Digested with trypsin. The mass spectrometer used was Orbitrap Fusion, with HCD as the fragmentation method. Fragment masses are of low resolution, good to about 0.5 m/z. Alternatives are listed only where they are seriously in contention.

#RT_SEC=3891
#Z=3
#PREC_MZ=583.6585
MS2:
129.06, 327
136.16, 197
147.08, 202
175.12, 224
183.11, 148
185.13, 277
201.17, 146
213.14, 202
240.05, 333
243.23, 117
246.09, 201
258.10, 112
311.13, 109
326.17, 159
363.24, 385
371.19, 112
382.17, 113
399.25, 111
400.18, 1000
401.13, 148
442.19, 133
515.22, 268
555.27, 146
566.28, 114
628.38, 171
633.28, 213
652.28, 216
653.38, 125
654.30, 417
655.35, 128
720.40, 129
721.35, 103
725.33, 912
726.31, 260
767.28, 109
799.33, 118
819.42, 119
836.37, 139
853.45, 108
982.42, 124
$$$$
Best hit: VLIEQAIEQPLDPQR
Reliability: 99%
Theoretical neutral mass: 1747.9468 Da
Error: +3.9 ppm
Bonds covered: 10 of 14
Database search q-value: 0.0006
Measured neutral mass: 1747.954 Da
Residues whose order the peaks leave open: V1-L2, E4-A6, P13-Q14
Assigned peaks: {"y1": 175.12, "y3": 400.18, "y4": 515.22, "y4^2+": 258.10, "y5": 628.38, "y6": 725.33, "y6^2+": 363.24, "y7": 853.45, "y8": 982.42, "b2": 213.14, "b3": 326.17, "b6": 654.30, "b7": 767.28, "y3-H2O": 382.17, "y7-NH3": 836.37, "b5-NH3": 566.28, "a2": 185.13, "a5": 555.27, "y3 isotope": 401.13, "b6 isotope": 655.35, "y6 isotope": 726.31}